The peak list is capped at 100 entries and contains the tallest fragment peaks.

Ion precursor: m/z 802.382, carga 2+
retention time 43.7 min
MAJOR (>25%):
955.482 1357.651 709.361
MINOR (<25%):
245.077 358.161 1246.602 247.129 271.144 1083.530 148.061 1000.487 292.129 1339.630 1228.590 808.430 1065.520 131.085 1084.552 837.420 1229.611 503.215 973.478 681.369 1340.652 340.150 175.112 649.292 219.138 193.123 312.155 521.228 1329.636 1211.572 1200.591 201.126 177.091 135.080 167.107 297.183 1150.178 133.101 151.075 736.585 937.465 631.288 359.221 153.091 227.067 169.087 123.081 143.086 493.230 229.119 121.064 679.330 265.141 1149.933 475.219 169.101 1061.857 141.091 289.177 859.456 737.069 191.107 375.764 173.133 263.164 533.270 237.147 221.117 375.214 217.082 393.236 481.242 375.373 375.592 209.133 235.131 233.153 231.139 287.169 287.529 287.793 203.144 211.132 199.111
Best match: EDIYQPRAPSAEVE (99%)
Modifications: none
Calculated mass: 1602.7526 Da
Share of listed intensity explained: 61%
Cleavages seen: 8 of 13
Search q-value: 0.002
Protein: Alpha-2-macroglobulin (A2M, Q7SIH1)
Observed mass: 1602.749 Da
Fragment ions:
ion	m/z
y1	148.061
a2	217.082
b2-H2O	227.067
y2-H2O	229.119
b2	245.077
y2	247.129
int(YQ)	292.129
b3-H2O	340.150
b3	358.161
a4	493.230
b4-H2O	503.215
b4	521.228
y10-H2O++	533.270
y6	631.288
b5	649.292
b12++	679.330
y9-H2O	937.465
y9	955.482
b8	973.478
y10-H2O	1065.520
y10	1083.530
b11-NH3	1211.572
b11	1228.590
y11	1246.602
a12	1329.636
b12-H2O	1339.630
b12	1357.651

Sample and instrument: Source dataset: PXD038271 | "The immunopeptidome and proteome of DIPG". In terms of species, the sample is from Homo sapiens. The peptides were measured without protease digestion.